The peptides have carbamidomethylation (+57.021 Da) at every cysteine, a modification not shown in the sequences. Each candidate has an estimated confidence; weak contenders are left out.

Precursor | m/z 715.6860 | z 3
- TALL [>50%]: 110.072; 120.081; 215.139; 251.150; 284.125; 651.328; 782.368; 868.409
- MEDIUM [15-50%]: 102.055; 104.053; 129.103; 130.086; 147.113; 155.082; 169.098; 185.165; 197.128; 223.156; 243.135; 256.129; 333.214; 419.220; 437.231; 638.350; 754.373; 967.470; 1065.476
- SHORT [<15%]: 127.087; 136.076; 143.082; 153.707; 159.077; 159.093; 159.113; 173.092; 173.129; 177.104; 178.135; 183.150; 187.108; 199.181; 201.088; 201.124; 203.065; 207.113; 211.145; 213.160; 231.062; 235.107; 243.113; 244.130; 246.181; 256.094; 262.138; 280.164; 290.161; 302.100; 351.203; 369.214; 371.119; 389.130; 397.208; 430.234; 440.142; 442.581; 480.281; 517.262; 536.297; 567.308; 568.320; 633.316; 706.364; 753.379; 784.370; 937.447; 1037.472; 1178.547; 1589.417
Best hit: HLWVDMPGELVDDASFSVK (99%)
PTMs: none
Chemical formula: C97H145N23O30S
Mass error: +5.3 ppm
Backbone bonds with an ion: 15 of 18
Protein match: ABC transporter domain-containing protein (HMPREF9195_00035, A0AA87NUV6)
Location: 282-300
Neutral mass: 2144.036 Da
Ions assigned: [(147.113, "y1"), (246.181, "y2"), (333.214, "y3"), (480.281, "y4"), (567.308, "y5"), (638.350, "y6"), (753.379, "y7"), (868.409, "y8"), (967.470, "y9"), (251.150, "b2"), (437.231, "b3"), (536.297, "b4"), (651.328, "b5"), (782.368, "b6"), (1065.476, "b9"), (129.103, "y1-H2O"), (130.086, "y1-NH3"), (419.220, "b3-H2O"), (633.316, "b5-H2O"), (223.156, "a2"), (754.373, "a6"), (127.087, "internal PG-CO"), (155.082, "internal PG"), (159.077, "internal AS"), (159.113, "internal SV-CO"), (169.098, "internal SV-H2O"), (185.165, "internal LV-CO"), (187.108, "internal SV"), (203.065, "internal DD-CO"), (207.113, "internal SF-CO"), (213.160, "internal LV"), (215.139, "internal EL-CO"), (231.062, "internal DD"), (235.107, "internal SF"), (243.135, "internal EL"), (284.125, "internal PGE"), (302.100, "internal DDA"), (389.130, "internal DDAS"), (397.208, "internal PGEL"), (102.055, "imm(E)"), (104.053, "imm(M)"), (110.072, "imm(H)"), (120.081, "imm(F)"), (159.093, "imm(W)")]

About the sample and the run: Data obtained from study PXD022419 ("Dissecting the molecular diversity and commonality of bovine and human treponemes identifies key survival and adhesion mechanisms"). The sample: organism: Treponema sp. T19; material: cell pellet. The protease here was trypsin. Instrument = Q Exactive.